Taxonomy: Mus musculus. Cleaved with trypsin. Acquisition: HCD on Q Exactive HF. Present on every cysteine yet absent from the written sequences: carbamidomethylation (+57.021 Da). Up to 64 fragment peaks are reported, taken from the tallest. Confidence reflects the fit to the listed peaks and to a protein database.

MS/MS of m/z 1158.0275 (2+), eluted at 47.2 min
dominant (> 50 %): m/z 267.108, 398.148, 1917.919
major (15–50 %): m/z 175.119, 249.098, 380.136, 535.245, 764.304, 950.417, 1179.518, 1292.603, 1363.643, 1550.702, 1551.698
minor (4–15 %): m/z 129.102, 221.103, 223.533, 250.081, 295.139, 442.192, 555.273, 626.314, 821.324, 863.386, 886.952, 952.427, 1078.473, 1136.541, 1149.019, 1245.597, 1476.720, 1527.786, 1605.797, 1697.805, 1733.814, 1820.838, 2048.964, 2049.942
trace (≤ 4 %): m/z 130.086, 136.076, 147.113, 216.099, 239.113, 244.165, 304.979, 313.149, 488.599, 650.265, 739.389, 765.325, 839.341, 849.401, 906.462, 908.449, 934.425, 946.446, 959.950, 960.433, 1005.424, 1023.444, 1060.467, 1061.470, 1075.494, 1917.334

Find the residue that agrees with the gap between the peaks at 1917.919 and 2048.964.
The gap amounts to 131.045; the matching residue is methionine (M) at residue mass 131.040.

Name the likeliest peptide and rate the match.
EHMPSQELALTQSVGGDSSADR
Estimated confidence: 0.99

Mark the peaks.
267.11 b(2)
398.15 b(3)
1917.92 y(19)
249.10 b(2)-18
1179.52 y(12)
1363.64 y(14)
175.12 y(1)
535.25 y(5)
764.30 y(8)
1292.60 y(13)
950.42 y(10)
380.14 b(3)-18
1476.72 y(15)
442.19 int(PSQE)
1078.47 y(11)
626.31 int(PSQELA)
863.39 y(9)
1149.02 precursor-18(2+)
555.27 int(PSQEL)
1605.80 y(16)
821.32 b(7)-18
952.43 b(8)
1136.54 b(10)
2048.96 y(20)
1733.81 y(17)
295.14 int(PSQ-18)
1820.84 y(18)
239.11 a(2)
313.15 int(PSQ)
1023.44 b(9)
934.43 b(18)(2+)
216.10 int(SQ)
839.34 b(7)
650.27 y(6)
1060.47 y(11)-18